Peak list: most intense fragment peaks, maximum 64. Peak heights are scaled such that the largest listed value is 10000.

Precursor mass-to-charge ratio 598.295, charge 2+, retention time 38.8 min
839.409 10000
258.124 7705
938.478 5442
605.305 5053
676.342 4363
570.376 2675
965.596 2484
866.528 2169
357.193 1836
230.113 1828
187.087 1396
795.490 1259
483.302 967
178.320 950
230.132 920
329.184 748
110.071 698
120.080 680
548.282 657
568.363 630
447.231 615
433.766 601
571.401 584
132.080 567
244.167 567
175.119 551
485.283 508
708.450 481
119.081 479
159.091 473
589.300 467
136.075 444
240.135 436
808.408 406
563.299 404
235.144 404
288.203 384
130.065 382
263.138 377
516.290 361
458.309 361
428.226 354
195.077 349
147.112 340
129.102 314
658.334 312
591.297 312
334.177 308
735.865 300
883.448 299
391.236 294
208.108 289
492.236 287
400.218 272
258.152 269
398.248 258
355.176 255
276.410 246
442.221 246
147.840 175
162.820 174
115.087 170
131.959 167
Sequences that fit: {"AWVYAGTSAGGR": "99%"}
Modified residues: none
Chemical formula: C53H78N16O16
Bonds covered: 7 of 11
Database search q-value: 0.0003
Peak annotations: 136.075 Imm-Y; 159.091 Imm-W; 175.119 y1+; 230.132 a2+; 235.144 internal-VY-CO; 258.124 b2+; 263.138 internal-VY; 334.177 internal-VYA; 357.193 b3+; 447.231 y5+; 548.282 y6+; 563.299 a5+; 589.300 prec-H2O++; 591.297 b5+; 605.305 y7+; 658.334 y8-H2O+; 676.342 y8+; 839.409 y9+; 938.478 y10+
Probable co-eluting peptide: TQVASHIAVLR, 2+, precursor 597.85. Ions: 230.113 b2+; 288.203 y2+; 329.184 b3+; 400.218 b4+; 458.309 y4+; 795.490 y7+; 866.528 y8+; 965.596 y9+

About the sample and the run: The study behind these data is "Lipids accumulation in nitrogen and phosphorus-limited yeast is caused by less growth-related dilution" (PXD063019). Organisms in this study: Yarrowia lipolytica and Rhodotorula toruloides. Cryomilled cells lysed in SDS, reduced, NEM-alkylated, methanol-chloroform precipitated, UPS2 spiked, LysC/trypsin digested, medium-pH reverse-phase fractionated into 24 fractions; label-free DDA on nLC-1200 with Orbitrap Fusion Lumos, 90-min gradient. Sample conditions: strain: IFO0880; material: cells; method: label-free data-dependent acquisition, Orbitrap Fusion Lumos. Proteolysis: trypsin. The experiment used HCD for fragmentation.